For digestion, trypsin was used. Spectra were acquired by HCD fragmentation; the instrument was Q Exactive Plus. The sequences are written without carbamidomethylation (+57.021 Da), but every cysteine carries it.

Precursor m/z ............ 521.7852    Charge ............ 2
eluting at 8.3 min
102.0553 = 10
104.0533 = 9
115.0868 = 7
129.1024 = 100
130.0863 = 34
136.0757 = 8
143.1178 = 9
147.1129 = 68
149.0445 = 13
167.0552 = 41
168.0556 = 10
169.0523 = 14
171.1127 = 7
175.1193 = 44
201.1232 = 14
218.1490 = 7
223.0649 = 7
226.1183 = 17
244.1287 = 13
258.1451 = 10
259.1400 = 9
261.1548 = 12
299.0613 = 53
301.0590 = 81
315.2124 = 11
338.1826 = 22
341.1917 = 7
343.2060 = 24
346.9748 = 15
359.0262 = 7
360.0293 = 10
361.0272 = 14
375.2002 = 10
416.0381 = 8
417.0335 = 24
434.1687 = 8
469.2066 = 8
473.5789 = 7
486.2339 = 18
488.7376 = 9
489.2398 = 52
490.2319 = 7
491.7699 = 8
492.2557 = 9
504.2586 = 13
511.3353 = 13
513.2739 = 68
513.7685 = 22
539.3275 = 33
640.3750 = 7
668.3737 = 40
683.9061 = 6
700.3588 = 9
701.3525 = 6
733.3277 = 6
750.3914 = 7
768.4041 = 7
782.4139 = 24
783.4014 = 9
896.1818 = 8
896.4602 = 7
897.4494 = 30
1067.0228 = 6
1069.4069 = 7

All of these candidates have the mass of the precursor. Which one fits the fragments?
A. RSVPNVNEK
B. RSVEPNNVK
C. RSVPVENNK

(C)
Compare the matched b and y ions: 4 for A, 4 for B and 9 for C.

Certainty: almost certain
Peak assignments: 102.0553 (E immonium); 129.1024 (y1-18); 130.0863 (y1-17); 147.1129 (y1); 244.1287 (y2-17); 261.1548 (y2); 315.2124 (a3); 343.2060 (b3); 375.2002 (y3); 486.2339 (y4-18); 511.3353 (a5); 513.2739 (prec-17^2); 539.3275 (b5); 640.3750 (a6); 668.3737 (b6); 700.3588 (y6); 782.4139 (b7); 896.4602 (b8)